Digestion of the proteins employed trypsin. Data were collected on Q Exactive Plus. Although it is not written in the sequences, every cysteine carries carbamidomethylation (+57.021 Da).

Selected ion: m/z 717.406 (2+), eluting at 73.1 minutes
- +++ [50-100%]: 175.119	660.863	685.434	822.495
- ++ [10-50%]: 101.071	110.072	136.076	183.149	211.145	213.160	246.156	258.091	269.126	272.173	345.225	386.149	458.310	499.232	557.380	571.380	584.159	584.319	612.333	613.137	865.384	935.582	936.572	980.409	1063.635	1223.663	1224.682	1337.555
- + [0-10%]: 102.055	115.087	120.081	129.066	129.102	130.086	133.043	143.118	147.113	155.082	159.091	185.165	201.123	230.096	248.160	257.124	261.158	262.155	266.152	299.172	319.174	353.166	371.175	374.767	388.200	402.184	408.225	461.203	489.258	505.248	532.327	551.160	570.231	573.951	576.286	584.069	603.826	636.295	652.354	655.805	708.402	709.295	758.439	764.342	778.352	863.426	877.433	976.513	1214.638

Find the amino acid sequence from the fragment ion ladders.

The precursor ion (m/z 717.406, charge 2+) has a neutral mass of 1432.797 Da.

y ions: C-terminus first, starting mass water plus a proton (19.018):
y1 175.119: +156.101 = R
y2 246.156: +71.037 = A
y3 345.225: +99.069 = V
y4 458.310: +113.085 = L/I
y5 557.380: +99.070 = V
y6 685.434: +128.054 = Q
y7 822.495: +137.061 = H
y8 935.582: +113.087 = L/I
y9 1063.635: +128.053 = Q
y10 1223.663: +160.028 = C(+57.02)
From the final y ion to the whole peptide (MH+): 210.14 = a gap, perhaps L/I + P

The b ions, taken from the N-terminus, build up from a proton (1.007):
b2 211.145: +210.138 = a gap, perhaps L/I + P
b3 371.175: +160.030 = C(+57.02)
b4 499.232: +128.057 = Q
b 877.433: +378.201 = an unresolved gap
b 976.513: +99.080 = V

So far the sequence reads [210.138]CQLHQVLVAR, with masses in place of the unread parts. Read L as L or I.

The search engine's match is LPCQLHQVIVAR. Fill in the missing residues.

210.138 Da is LP, whose residues add up to 210.137.
Total: 1432.797 Da calculated, 1432.797 Da from the precursor.

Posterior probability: 0.99
What each peak is:
- imm Q, 101.071
- imm H, 110.072
- imm C(cam), 133.043
- y(1), 175.119
- a(2), 183.149
- int. VI-CO, 185.165
- b(2), 211.145
- int. VI, 213.160
- int. PC-CO, 230.096
- y(2), 246.156
- int. PC, 258.091
- y(3), 345.225
- b(3)-H2O, 353.166
- b(3), 371.175
- int. PCQ, 386.149
- int. CQL, 402.184
- y(4), 458.310
- b(4), 499.232
- y(9)++, 532.327
- y(5), 557.380
- y(10)-NH3++, 603.826
- y(10)++, 612.333
- int. PCQLH, 636.295
- y(11)-NH3++, 652.354
- y(11)++, 660.863
- y(6), 685.434
- p-H2O++, 708.402
- y(7), 822.495
- b(7), 877.433
- y(8), 935.582
- b(8), 976.513
- y(9), 1063.635
- y(10), 1223.663